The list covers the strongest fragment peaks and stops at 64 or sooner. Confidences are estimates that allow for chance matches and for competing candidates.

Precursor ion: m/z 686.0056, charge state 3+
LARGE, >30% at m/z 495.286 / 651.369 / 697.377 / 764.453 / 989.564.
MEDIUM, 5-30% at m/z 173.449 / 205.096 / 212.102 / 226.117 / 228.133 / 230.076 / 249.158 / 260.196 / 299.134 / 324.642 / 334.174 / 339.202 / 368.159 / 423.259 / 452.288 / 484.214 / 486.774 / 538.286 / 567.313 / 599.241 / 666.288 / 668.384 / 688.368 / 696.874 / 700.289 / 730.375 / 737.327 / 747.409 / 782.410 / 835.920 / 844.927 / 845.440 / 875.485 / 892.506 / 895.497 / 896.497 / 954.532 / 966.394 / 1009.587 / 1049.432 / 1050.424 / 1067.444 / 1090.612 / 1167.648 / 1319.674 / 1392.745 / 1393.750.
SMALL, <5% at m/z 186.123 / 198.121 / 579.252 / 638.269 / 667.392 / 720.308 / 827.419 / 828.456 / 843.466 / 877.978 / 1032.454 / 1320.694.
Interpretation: FGYPNSANDTPQLLDYLK (confidence 0.99)
Formula: C94H138N22O30 | Bond coverage: 13 of 17 | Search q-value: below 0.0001
Peak labels:
* 198.12 = int. PQ-CO
* 205.10 = b2
* 212.10 = int. PN
* 226.12 = int. PQ
* 230.08 = int. ND
* 260.20 = y2
* 299.13 = int. PNS
* 339.20 = int. PQL
* 368.16 = b3
* 423.26 = y3
* 452.29 = int. PQLL
* 484.21 = int. PNSAN
* 486.77 = y8-NH3++
* 495.29 = y8++
* 538.29 = y4
* 567.31 = int. PQLLD
* 579.25 = b5
* 599.24 = int. PNSAND
* 651.37 = y5
* 666.29 = b6
* 730.38 = y13-H2O++
* 737.33 = b7
* 764.45 = y6
* 835.92 = y15-H2O++
* 844.93 = y15++
* 875.49 = y7-NH3
* 892.51 = y7
* 966.39 = b9
* 989.56 = y8
* 1049.43 = b10-H2O
* 1050.42 = b10-NH3
* 1067.44 = b10
* 1090.61 = y9
* 1319.67 = y11

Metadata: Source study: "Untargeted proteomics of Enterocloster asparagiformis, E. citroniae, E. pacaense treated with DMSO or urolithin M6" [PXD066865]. The sample: material: cell lysate; treatment: vehicle (DMSO); time: 4 h. Protein digestion was performed with trypsin. Spectrometer: Orbitrap Fusion.